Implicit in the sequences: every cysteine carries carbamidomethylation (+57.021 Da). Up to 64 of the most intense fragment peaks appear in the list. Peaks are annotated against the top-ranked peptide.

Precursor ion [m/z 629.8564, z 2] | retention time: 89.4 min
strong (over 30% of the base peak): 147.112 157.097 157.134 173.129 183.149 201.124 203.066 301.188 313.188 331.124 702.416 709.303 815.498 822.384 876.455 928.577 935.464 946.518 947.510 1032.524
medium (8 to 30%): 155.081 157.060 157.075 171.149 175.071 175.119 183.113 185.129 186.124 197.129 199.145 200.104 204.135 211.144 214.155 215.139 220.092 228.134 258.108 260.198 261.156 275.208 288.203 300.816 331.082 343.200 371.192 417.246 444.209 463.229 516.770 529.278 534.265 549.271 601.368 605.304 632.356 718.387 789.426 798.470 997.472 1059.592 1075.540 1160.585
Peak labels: 147.11 = y1, 417.25 = y4, 601.37 = y6, 301.19 = y6 2+, 702.42 = y7, 815.50 = y8, 928.58 = y9, 203.07 = b2, 331.12 = b3, 444.21 = b4, 343.20 = y7-NH3 2+, 798.47 = y8-NH3, 175.07 = a2
Plausible peptides:
  SDQIITAINGVK - 98%
PTMs: none; Calculated mass: 1257.6929 Da; Precursor mass error: +4.3 ppm; Precursor neutral mass: 1257.698 Da

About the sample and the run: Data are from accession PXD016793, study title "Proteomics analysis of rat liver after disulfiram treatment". The sample is from Rattus norvegicus. The sample: strain: Sprague-Dawley; material: liver; treatment: none (standard diet alone); dose: 0 mg/kg body weight; medium: standard diet; time: 12 weeks. Proteolysis was carried out with trypsin. Fragmentation by HCD; spectra measured on Q Exactive.